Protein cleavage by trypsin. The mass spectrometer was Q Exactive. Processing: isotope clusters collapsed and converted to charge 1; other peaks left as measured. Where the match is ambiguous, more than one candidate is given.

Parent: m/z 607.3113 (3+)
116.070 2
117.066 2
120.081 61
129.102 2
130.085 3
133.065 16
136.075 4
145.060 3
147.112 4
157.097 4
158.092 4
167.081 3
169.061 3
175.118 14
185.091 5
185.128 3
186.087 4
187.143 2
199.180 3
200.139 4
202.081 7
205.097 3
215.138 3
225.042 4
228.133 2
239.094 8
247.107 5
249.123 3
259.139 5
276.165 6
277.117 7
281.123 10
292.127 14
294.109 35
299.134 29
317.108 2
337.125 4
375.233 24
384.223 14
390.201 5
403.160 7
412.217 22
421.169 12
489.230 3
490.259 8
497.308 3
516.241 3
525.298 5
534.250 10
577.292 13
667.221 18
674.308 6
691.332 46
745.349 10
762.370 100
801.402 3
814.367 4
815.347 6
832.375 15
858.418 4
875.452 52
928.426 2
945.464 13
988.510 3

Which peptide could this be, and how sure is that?
SGFELPANIISNSDVTR
Assignment confidence: 0.98

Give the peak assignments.
immonium F (120.081), y6 (691.332), y3 (375.233), b3 (292.127), y1 (175.118), y5 (577.292), b4 (421.169), b5 (534.250), y4 (490.259), b4-H2O (403.160), y6-NH3 (674.308), y2 (276.165), y2-NH3 (259.139), int FEL (390.201), y1-NH3 (158.092), b2 (145.060), b5-H2O (516.241), int NSD (317.108), a2 (117.066)

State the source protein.
L2 (DASC09_023710, A0AAV5QK44, Saccharomycopsis crataegensis), residues 267 to 283.